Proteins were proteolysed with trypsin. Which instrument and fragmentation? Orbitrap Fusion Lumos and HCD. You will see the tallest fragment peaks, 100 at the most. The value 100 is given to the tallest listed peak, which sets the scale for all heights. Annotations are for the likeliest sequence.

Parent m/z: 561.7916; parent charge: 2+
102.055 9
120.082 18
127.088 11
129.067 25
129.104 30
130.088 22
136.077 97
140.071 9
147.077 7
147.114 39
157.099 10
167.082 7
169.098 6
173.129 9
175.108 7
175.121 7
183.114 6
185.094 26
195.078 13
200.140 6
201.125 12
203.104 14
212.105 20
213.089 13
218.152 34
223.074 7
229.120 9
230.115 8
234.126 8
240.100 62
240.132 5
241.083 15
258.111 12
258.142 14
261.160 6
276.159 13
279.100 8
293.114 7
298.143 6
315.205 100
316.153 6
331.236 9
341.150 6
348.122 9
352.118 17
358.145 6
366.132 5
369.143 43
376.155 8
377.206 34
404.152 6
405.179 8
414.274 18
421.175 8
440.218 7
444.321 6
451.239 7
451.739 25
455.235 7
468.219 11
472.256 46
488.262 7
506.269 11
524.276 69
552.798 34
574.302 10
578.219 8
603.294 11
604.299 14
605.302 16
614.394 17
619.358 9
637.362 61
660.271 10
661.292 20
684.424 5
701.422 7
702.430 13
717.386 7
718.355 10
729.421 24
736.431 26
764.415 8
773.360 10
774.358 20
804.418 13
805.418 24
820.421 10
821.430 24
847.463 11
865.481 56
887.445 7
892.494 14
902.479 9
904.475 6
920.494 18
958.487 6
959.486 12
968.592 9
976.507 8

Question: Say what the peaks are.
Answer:
524.276: y4
240.100: b2-H2O
637.362: y5
865.481: y7
369.143: b3-H2O
147.114: y1
377.206: y3
129.104: y1-H2O
736.431: y6
130.088: y1-NH3
120.082: imm F
241.083: b2-NH3
276.159: y2
258.111: b2
506.269: y4-H2O
847.463: y7-H2O
102.055: a1
230.115: a2
976.507: y8-NH3
488.262: y8-H2O++

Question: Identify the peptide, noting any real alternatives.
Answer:
#1 EQEVIFTEK: confident, 99%
Probably co-isolated: QEYEQLIAK [z=2] - y2 218.152, y3 331.236, b3 421.175, y4 444.321, y6 701.422